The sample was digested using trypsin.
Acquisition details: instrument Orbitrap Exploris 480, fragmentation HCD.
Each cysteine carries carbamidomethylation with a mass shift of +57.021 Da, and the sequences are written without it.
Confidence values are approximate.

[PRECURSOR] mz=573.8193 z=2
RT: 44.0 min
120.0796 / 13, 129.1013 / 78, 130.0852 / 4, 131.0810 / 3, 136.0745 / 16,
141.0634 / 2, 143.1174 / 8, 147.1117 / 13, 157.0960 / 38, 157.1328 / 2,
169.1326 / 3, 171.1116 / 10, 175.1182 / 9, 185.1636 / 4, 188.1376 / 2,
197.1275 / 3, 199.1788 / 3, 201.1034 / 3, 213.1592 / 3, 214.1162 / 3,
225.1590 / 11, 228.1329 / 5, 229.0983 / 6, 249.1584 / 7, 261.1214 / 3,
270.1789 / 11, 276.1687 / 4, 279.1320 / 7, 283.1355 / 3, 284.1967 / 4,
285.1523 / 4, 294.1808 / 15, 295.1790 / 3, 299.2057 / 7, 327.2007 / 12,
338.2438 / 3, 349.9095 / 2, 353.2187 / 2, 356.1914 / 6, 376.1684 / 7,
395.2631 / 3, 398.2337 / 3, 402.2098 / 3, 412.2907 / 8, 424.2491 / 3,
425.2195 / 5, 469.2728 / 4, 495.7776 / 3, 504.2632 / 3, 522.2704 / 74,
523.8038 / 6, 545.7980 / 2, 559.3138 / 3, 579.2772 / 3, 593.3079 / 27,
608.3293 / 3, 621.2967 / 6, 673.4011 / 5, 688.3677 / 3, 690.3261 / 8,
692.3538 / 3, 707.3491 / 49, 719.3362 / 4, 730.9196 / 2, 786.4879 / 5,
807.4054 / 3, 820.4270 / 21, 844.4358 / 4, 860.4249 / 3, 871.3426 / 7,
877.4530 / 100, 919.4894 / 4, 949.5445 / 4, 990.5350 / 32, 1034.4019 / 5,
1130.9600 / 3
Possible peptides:
1. GVLGLNAPMFK [high, 99%]
Formula: C53H87N13O13S; Mass error: -2.3 ppm; Share of listed intensity explained: 77%; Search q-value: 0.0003
Fragment assignments: [(120.0796, "immonium F"), (129.1013, "a2"), (130.0852, "y1-17"), (143.1174, "LG-28 internal"), (147.1117, "y1"), (157.0960, "b2"), (171.1116, "LG internal"), (185.1636, "VL-28 internal"), (201.1034, "PM-28 internal"), (213.1592, "VL internal"), (228.1329, "LN internal"), (229.0983, "PM internal"), (270.1789, "b3"), (276.1687, "y2-18"), (283.1355, "NAP internal"), (284.1967, "LGL internal"), (285.1523, "GLN internal"), (294.1808, "y2"), (299.2057, "a4"), (327.2007, "b4"), (356.1914, "GLNA internal"), (376.1684, "PMF internal"), (398.2337, "LGLN internal"), (402.2098, "y7-17(2+)"), (425.2195, "y3"), (504.2632, "y4-18"), (522.2704, "y4"), (593.3079, "y5"), (608.3293, "b7-17"), (690.3261, "y6-17"), (707.3491, "y6"), (820.4270, "y7"), (860.4249, "y8-17"), (877.4530, "y8"), (990.5350, "y9")]